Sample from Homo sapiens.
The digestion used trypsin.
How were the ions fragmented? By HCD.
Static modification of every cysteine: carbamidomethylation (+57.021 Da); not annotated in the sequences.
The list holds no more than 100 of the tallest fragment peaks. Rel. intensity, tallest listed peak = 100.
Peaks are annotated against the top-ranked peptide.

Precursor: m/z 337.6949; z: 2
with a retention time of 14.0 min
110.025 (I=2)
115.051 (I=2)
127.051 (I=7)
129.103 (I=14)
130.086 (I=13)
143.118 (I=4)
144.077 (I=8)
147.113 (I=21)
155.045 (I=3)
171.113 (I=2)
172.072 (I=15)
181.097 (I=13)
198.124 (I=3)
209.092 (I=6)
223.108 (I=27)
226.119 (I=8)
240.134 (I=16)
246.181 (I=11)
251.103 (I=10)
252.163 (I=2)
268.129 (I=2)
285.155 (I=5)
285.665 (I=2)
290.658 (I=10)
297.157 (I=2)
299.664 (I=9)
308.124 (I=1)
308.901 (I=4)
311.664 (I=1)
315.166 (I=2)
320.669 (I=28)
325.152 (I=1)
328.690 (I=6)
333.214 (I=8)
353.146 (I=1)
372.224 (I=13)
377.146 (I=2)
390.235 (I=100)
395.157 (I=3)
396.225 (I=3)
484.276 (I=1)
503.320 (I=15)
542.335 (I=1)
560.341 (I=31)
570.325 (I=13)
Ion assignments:
* 147.113 = y1
* 246.181 = y2
* 333.214 = y3
* 390.235 = y4
* 503.320 = y5
* 252.163 = y5^2+
* 560.341 = y6
* 172.072 = b2
* 285.155 = b3
* 129.103 = y1-H2O
* 130.086 = y1-NH3
* 372.224 = y4-H2O
* 542.335 = y6-H2O
* 155.045 = b2-NH3
* 268.129 = b3-NH3
* 325.152 = b4-NH3
* 144.077 = a2
* 328.690 = prec-H2O^2+
* 143.118 = int GL-CO
* 171.113 = int GL
* 315.166 = int GLGS
Peptide: NGLGSVK (99%)
PTMs: none
Molecular formula: C28H51N9O10
Theoretical neutral mass: 673.3759 Da
Precursor mass error: -1.0 ppm
Explained intensity: 61%
From protein: Aryl hydrocarbon receptor nuclear translocator (ARNT, P27540)
Position in protein: 291-297
Order not shown by the fragments: none